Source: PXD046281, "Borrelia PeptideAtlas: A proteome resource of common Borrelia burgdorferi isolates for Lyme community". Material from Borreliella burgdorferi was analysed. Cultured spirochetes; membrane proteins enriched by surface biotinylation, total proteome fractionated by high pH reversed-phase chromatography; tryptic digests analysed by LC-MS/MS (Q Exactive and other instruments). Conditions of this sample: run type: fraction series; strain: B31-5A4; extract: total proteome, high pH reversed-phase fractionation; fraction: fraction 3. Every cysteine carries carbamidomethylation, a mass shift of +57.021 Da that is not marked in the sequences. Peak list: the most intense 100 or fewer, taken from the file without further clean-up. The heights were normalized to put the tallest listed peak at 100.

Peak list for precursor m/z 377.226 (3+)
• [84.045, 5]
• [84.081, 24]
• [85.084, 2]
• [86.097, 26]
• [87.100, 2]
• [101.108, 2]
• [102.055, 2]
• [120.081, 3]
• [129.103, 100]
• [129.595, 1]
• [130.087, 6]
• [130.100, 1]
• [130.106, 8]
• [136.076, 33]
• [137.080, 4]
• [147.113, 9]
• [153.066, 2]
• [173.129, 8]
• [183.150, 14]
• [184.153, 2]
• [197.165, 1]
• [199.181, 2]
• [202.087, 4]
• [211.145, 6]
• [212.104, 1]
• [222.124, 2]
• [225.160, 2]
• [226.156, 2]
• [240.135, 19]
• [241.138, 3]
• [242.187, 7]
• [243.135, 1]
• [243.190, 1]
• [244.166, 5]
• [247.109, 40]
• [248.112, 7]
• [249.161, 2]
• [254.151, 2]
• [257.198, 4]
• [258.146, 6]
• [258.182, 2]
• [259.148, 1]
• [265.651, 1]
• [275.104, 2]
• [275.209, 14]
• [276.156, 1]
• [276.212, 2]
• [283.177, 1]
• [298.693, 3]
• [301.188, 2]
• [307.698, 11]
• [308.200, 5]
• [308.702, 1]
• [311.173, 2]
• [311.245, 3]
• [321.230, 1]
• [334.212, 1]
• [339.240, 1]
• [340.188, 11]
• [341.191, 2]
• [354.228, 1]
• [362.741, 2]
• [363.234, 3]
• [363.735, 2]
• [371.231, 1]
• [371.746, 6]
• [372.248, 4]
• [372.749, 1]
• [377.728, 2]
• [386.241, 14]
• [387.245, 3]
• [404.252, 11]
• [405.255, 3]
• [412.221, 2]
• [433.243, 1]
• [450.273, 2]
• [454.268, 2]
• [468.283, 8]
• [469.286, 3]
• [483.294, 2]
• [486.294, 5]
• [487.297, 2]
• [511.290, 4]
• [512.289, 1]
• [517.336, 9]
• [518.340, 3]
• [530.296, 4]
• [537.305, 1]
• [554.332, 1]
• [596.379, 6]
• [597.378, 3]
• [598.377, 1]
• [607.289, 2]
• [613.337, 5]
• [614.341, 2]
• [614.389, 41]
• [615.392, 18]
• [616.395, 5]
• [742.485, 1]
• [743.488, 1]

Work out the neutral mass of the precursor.
1128.656 Da, from (m/z − 1.00728) × 3.

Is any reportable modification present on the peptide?
Yes. Reportable: cyclisation to pyroglutamate on the N-terminus.

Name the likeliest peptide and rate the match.
[-18.0106]-EYLKPIEKK
Certainty: 0.99

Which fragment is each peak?
84.045 [a1], 84.081 [K-NH3 immonium], 85.084 [K-NH3 immonium isotope], 86.097 [L/I immonium], 87.100 [L/I immonium isotope], 101.108 [K immonium], 102.055 [E immonium], 129.103 [y1-H2O], 129.595 [y2-NH3++], 130.087 [y1-NH3], 136.076 [Y immonium], 137.080 [Y immonium isotope], 147.113 [y1], 183.150 [int PI-CO], 184.153 [int PI-CO isotope], 211.145 [int PI], 226.156 [int KP], 240.135 [int EK-H2O], 241.138 [int EK-H2O isotope], 242.187 [int LK], 243.135 [int IE], 243.190 [int LK isotope], 247.109 [a2], 248.112 [a2 isotope], 257.198 [y2-H2O], 258.146 [int EK], 258.182 [y2-NH3], 259.148 [int EK isotope], 275.104 [b2], 275.209 [y2], 276.212 [y2 isotope], 298.693 [y5-H2O++], 307.698 [y5++], 308.200 [y5++ isotope], 308.702 [y5++ 2nd isotope], 339.240 [int LKP], 340.188 [int PIE], 341.191 [int PIE isotope], 362.741 [y6-H2O++], 363.234 [y6-NH3++], 363.735 [y6-NH3++ isotope], 371.231 [int IEK], 371.746 [y6++], 372.248 [y6++ isotope], 372.749 [y6++ 2nd isotope], 386.241 [y3-H2O], 387.245 [y3-H2O isotope], 404.252 [y3], 405.255 [int YLK], 468.283 [int KPIE], 469.286 [int KPIE isotope], 517.336 [y4], 518.340 [y4 isotope], 596.379 [y5-H2O], 597.378 [y5-H2O isotope], 598.377 [y5-H2O 2nd isotope], 613.337 [b5], 614.341 [b5 isotope], 614.389 [y5], 615.392 [y5 isotope], 616.395 [y5 2nd isotope], 742.485 [y6], 743.488 [y6 isotope]